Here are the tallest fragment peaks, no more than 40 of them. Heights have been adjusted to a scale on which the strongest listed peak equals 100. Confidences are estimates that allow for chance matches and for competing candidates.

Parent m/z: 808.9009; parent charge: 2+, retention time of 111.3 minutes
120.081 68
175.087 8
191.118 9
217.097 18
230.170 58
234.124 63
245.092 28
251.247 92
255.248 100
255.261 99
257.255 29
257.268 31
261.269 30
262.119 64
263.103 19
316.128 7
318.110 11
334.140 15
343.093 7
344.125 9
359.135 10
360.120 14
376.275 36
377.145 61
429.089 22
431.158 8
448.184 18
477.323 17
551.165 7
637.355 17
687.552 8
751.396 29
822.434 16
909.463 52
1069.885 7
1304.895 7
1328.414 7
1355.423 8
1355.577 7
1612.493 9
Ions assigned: 376.275 [y1], 477.323 [y2], 637.355 [y3], 751.396 [y4], 822.434 [y5], 909.463 [y6], 262.119 [b2], 377.145 [b3], 448.184 [b4], 245.092 [b2-NH3], 359.135 [b3-H2O], 360.120 [b3-NH3], 431.158 [b4-NH3], 234.124 [a2], 263.103 [int. FD], 334.140 [int. FDA], 120.081 [imm. F], 230.170 [cleaved tag]
First choice: NFDAFISANC[+57.0215]TK[+229.1629]
Assignment confidence: very strong, 99%
Modifications: carbamidomethylation on C10 and a TMT 6/10/11-plex tag on K12; Chemical formula: C68[13C]4H110N17[15N]O22S; Calculated monoisotopic mass: 1615.7867 Da; Mass error: +0.3 ppm; Matched intensity: 53%; Backbone bonds with an ion: 9 of 11; Source protein: Glutathione reductase (A0A3Q2DLQ3); Location: 235-246

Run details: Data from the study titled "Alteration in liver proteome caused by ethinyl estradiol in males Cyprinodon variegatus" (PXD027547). The biological material was derived from Cyprinodon variegatus. Experimental condition: run type: fraction series; material: liver; sex: male; TMT mix: 5 ethinyl estradiol 100 ng/L pools and 5 solvent control (DMSO) pools; time: 7 days exposure. The protease here was trypsin. The mass spectrometer was LTQ Orbitrap Elite.